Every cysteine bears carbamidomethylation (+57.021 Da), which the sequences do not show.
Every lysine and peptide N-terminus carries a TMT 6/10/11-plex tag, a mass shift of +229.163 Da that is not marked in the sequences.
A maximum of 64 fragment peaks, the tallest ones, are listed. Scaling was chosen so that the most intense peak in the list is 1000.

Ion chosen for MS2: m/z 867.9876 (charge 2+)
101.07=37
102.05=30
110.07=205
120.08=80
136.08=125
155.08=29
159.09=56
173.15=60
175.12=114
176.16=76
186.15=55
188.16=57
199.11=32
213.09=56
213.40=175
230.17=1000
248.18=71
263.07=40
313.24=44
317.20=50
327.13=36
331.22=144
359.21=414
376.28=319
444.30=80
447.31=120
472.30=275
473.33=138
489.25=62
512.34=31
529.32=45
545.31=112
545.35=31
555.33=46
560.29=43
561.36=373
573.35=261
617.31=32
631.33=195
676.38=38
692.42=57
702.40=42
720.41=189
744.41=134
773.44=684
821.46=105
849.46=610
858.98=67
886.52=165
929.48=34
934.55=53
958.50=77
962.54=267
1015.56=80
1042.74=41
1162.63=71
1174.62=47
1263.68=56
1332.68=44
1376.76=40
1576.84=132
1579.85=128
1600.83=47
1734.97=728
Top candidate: ELTFELPDNAK
Assignment confidence: 0.50
Could also be: EITFELPDNAK - 0.50
Mass alone cannot separate the I and L versions.
Annotated peaks for the first candidate: 376.28: y1 | 447.31: y2 | 561.36: y3 | 676.38: y4 | 773.44: y5 | 886.52: y6 | 1015.56: y7 | 1162.63: y8 | 1263.68: y9 | 1376.76: y10 | 359.21: b1 | 472.30: b2 | 573.35: b3 | 720.41: b4 | 849.46: b5 | 962.54: b6 | 1174.62: b8 | 555.33: b3-H2O | 702.40: b4-H2O | 331.22: a1 | 444.30: a2 | 545.35: a3 | 692.42: a4 | 821.46: a5 | 934.55: a6 | 858.98: prec-H2O 2+ | 1734.97: prec | 213.09: internal-PD | 327.13: internal-PDN | 102.05: imm. E | 120.08: imm. F | 230.17: whole tag

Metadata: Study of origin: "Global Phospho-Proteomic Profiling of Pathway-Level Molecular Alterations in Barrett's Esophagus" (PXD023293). The biological material was derived from Homo sapiens. The sample: material: esophageal biopsy; multiplexed: Barrett's esophagus, paired adjacent normal and non-Barrett's control biopsies. Proteins were cut into peptides with trypsin. Measured on Q Exactive HF-X. Charge deconvolution was applied to those fragments whose charge was readable.